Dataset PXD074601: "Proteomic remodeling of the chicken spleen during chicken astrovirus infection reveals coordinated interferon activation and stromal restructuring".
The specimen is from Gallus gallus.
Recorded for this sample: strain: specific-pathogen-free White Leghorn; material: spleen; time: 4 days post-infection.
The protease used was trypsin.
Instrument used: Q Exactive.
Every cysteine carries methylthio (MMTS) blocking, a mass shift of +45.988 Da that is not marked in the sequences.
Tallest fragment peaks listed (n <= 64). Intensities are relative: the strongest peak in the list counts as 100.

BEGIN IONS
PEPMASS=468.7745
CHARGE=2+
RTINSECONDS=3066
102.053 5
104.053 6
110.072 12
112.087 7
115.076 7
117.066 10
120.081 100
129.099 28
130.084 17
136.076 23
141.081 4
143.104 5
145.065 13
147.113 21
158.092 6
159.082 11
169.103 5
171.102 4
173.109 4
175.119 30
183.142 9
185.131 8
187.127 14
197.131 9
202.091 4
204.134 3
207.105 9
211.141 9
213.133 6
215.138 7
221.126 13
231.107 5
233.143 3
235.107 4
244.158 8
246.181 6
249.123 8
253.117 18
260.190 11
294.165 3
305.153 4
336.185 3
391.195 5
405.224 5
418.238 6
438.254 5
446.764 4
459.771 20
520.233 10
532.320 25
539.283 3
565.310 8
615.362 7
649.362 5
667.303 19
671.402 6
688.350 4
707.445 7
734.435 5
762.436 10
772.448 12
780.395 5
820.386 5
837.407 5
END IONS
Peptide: FTRPLFR [likely, 80%]
Measured neutral mass: 935.534 Da
Peak identities: imm. F = 120.081; y1 = 175.119; y4 = 532.320; p-H2O 2+ = 459.771; a2 = 221.126; y6-NH3 = 772.448; b6 = 762.436; b2 = 249.123; b5 = 615.362; imm. R-NH3 = 112.087; y1-NH3 = 158.092; y5-NH3 = 671.402; a6 = 734.435; b3 = 405.224